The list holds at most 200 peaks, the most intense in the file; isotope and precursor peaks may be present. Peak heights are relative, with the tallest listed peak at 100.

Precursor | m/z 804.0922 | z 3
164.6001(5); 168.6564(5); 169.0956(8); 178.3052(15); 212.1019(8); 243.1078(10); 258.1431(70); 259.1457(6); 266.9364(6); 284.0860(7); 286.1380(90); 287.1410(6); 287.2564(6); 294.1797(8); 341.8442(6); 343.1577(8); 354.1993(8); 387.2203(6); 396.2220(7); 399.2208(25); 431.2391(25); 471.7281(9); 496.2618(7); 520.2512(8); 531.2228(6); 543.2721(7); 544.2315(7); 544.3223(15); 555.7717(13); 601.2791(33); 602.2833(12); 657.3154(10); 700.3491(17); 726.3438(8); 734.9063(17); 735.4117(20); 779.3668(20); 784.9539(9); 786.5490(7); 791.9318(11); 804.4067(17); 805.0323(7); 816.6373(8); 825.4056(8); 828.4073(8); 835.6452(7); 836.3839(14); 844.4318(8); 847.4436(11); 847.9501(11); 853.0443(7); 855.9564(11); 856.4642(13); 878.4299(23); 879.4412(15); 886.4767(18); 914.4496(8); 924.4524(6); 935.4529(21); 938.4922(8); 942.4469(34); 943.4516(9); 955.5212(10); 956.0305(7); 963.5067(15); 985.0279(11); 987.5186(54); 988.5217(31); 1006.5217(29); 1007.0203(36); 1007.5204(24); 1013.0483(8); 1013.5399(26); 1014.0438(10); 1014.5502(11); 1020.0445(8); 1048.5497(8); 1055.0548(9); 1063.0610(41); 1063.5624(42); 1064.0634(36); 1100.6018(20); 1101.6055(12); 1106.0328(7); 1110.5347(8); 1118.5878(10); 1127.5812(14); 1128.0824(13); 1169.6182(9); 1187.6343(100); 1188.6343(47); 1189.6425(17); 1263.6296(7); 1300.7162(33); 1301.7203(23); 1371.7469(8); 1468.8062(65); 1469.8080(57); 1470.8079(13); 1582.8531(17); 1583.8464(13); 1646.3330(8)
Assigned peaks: y2 +FK = 294.18; y3 +H = 431.24; y4 +L = 544.32; y7 +ENV = 886.48; y8 +T = 987.52; y9 +I = 1100.60; y10 +S = 1187.63; y11 +I = 1300.72; y12 +A = 1371.75; y13 +P = 1468.81; y13²⁺ = 734.91; y14 +N = 1582.85; y14²⁺ = 791.93; y15²⁺ +Q = 855.96; y18²⁺ +SDV = 1006.52; y19²⁺ +L = 1063.06; y20²⁺ +E = 1127.58; b2 +[Carbamidomethyl]-VE = 286.14; b3 +L = 399.22; b5 +SD = 601.28; b6 +V = 700.35; b7 +Q = 828.41; b8 +N = 942.45; b10 +PA = 1110.53; y10-H2O = 1169.62; y15-NH3²⁺ = 847.44; a2 = 258.14; a8 = 914.45; internal PA = 169.10; internal NP = 212.10; internal QN = 243.11; internal DVQ = 343.16; internal NPAI = 396.22; a2 isotope = 259.15; b2 isotope = 287.14; b5 isotope = 602.28; y13²⁺ isotope = 735.41; y15-NH3²⁺ isotope = 847.95; y15²⁺ isotope = 856.46; b8 isotope = 943.45; y8 isotope = 988.52; y18²⁺ isotope = 1007.02; y18²⁺ 2nd isotope = 1007.52; y19²⁺ isotope = 1063.56; y19²⁺ 2nd isotope = 1064.06; y9 isotope = 1101.61; y20²⁺ isotope = 1128.08; y10 isotope = 1188.63; y10 2nd isotope = 1189.64; y11 isotope = 1301.72; y13 isotope = 1469.81; y13 2nd isotope = 1470.81; y14 isotope = 1583.85
Peptide: [Carbamidomethyl]-VELSDVQNPAISITENVLHFK (medium)

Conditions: The analysed material came from Homo sapiens. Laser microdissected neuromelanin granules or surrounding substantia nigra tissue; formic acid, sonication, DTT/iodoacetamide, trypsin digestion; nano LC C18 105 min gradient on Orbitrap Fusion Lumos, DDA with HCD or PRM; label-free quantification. Protein cleavage by trypsin. Measured on Orbitrap Fusion Lumos (HCD).